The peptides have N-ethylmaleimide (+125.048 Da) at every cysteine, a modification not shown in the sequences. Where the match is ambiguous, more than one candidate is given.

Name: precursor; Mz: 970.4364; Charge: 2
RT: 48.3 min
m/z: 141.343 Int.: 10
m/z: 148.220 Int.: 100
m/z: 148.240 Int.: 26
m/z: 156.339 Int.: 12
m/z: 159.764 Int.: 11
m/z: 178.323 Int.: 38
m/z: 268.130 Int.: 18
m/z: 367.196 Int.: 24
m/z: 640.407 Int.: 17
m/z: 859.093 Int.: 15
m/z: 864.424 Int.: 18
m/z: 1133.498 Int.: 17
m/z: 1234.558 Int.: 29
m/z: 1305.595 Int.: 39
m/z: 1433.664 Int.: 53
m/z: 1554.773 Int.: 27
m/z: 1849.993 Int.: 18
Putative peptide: GGASAYGAATSTFDSSAYGAK
Confidence: 60%
Close rivals: n/a
Precursor neutral mass: 1938.858 Da
Peak labels: 1133.498 -> y11, 1234.558 -> y12, 1305.595 -> y13, 1433.664 -> y15

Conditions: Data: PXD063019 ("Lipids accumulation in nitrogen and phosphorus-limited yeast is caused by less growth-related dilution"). Species in the dataset: Yarrowia lipolytica and Rhodotorula toruloides. Sample details: strain: IFO0880; material: cells; method: label-free data-dependent acquisition, Orbitrap Fusion Lumos. Cleavage enzyme: trypsin. For these spectra the fragmentation method was HCD.